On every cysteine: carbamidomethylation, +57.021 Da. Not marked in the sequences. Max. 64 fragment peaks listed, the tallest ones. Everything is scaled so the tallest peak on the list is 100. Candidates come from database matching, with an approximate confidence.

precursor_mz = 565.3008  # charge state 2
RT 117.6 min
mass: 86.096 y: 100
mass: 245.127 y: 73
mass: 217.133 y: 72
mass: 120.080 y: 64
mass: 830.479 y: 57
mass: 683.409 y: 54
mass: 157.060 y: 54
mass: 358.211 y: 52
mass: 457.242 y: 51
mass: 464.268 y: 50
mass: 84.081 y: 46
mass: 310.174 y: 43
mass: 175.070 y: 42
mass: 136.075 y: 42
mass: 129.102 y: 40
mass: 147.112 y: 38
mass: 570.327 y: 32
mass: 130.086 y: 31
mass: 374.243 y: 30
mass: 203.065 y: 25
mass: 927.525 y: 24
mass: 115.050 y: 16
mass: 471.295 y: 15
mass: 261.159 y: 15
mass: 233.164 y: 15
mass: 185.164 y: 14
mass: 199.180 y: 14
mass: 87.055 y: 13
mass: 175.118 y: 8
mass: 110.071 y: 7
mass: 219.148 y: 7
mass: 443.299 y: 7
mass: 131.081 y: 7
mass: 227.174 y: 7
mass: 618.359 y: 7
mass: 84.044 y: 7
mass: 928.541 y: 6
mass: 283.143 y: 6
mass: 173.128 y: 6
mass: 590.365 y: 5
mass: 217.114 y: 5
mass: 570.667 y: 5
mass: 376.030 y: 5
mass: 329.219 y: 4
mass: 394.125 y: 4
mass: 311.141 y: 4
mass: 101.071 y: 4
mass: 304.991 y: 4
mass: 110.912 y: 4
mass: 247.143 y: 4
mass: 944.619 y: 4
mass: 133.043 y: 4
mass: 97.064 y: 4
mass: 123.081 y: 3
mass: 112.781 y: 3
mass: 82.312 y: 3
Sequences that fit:
#1 SDPFLIFYK (confident, 99%)
Chemical formula: C57H80N10O14; Calculated mass: 1128.5855 Da; Precursor mass error: +1.3 ppm; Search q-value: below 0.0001; Source protein: Nicotinic receptor-associated protein 1,Protein BONZAI 1,Copine-E,Copine-5,Protein BONZAI 2,Copine-8,Copine-1,Copine-2,Copine-A,Copine-4,Copine-B,Cop ine-9,Copine-7,Copine-6,Copine-3 (MEDL_12388, A0A8S3QL98); Position in protein: 307-315; Taxon: Mytilus edulis; Observed mass: 1128.587 Da
Ion assignments:
  147.112 y1
  310.174 y2
  457.242 y3
  570.327 y4
  683.409 y5
  830.479 y6
  927.525 y7
  464.268 y7^2
  203.065 b2
  129.102 y1-18
  130.086 y1-17
  175.070 a2
  199.180 LI-28 internal
  217.133 PF-28 internal
  227.174 LI internal
  233.164 FL-28 internal
  245.127 PF internal
  261.159 FL internal
  358.211 PFL internal
  374.243 FLI internal
  471.295 PFLI internal
  618.359 PFLIF internal
  84.081 imm. K-17
  86.096 imm. L/I
  120.080 imm. F
  136.075 imm. Y

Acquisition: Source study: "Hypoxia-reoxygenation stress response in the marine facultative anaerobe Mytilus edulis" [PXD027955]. The sample was sourced from Mytilus edulis. Sample conditions: material: digestive gland mitochondria; extract: phosphoprotein enrichment; treatment: normoxic control. The protease used was trypsin. Data acquired on Q Exactive.